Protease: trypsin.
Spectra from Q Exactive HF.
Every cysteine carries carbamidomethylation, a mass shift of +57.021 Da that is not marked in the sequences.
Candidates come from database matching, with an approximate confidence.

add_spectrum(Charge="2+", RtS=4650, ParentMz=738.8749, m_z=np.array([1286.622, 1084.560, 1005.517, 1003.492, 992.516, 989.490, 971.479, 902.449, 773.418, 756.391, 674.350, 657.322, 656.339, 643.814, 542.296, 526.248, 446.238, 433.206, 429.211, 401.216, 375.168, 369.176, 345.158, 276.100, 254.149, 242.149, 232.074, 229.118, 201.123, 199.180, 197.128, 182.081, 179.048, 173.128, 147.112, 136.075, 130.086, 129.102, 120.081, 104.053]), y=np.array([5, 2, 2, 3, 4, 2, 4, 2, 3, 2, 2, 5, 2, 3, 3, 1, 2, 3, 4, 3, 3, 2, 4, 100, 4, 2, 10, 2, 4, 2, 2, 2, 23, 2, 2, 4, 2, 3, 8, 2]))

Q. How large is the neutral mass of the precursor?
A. 1475.735 Da, where the mass equals 2 times (m/z − 1.00728).

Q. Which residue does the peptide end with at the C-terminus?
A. C, that is, cysteine.

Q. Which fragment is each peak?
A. y1 at 179.048, y2 at 276.100, y3 at 375.168, b2 at 242.149, b4 at 446.238, b6 at 674.350, b7 at 773.418, b8 at 902.449, b9 at 989.490, b4-NH3 at 429.211, b5-NH3 at 542.296, b6-H2O at 656.339, b6-NH3 at 657.322, b7-NH3 at 756.391, b9-H2O at 971.479, b10-H2O at 1084.560, SI-CO internal at 173.128, VP internal at 197.128, SI internal at 201.123, LD internal at 229.118, GFLD internal at 433.206, immonium F at 120.081

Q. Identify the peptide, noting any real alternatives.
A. QLGFLDVESIVPC, probability 99%